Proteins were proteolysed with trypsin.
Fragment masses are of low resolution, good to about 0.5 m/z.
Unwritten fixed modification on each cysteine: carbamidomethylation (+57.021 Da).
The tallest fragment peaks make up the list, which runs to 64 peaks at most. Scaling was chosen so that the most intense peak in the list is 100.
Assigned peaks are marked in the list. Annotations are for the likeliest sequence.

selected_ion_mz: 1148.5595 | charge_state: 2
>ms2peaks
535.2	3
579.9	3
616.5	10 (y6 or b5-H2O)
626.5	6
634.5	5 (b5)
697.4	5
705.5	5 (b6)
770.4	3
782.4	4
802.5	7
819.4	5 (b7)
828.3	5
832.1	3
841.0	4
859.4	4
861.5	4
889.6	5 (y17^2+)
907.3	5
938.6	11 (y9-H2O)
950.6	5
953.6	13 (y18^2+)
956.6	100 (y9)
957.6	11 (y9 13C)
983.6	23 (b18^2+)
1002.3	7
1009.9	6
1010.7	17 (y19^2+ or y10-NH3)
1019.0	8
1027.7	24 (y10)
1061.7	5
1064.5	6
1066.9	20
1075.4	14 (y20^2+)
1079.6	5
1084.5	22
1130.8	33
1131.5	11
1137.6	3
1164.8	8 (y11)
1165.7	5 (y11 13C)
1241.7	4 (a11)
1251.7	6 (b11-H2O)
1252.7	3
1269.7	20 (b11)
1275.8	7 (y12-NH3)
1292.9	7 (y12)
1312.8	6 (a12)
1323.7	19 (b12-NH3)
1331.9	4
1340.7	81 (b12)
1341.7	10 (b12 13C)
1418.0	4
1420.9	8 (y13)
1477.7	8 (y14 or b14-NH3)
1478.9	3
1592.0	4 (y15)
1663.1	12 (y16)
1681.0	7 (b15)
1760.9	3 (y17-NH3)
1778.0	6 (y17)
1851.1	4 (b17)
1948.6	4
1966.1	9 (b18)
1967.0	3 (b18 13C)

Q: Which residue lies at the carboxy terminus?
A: Residue: lysine (K).

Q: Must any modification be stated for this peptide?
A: Nope.

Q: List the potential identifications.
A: FENKDANGQQHAPGWGLDALK [very strong, 99%]

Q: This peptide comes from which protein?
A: Uncharacterized protein (NWMN_0347, A0A0H3K6W6), residues 145 to 165.

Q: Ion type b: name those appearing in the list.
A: b5, b6, b7, b11, b12, b15, b17 and b18.

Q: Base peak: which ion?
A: The ion y9 accounts for m/z 956.6: the last 9 residues (PGWGLDALK), charge 1+.